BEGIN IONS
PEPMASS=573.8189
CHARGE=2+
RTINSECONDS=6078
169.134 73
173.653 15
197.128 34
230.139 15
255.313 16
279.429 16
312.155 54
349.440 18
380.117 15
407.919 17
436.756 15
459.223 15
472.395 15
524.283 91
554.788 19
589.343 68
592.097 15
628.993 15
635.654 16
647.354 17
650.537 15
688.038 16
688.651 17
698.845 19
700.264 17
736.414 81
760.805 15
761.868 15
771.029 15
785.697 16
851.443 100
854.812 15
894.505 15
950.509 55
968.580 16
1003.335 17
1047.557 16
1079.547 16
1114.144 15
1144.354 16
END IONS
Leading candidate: VPVDFPGFIR
Chance of being right: 0.99
Mass error: -0.1 ppm
Bonds covered: 5 of 9
Protein match: Uncharacterized protein (CHLRE_13g577850v5, A0A2K3D068)
Position in protein: 122-131
Organism: Chlamydomonas reinhardtii
Residues the ladder does not order: P6-R10
Peak assignments: 169.134: a2, 197.128: b2, 312.155: int PVD, 459.223: int PVDF, 524.283: y9 2+, 589.343: y5, 736.414: y6, 851.443: y7, 950.509: y8, 1047.557: y9

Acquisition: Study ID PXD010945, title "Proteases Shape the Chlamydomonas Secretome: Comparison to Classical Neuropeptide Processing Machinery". Sample species: Chlamydomonas reinhardtii. The sample: material: soluble secretome of mating gametes; extract: SDS-PAGE gel slice, tryptic digest. The protein sample was treated with trypsin for digestion. The experiment used Orbitrap Fusion as its mass spectrometer.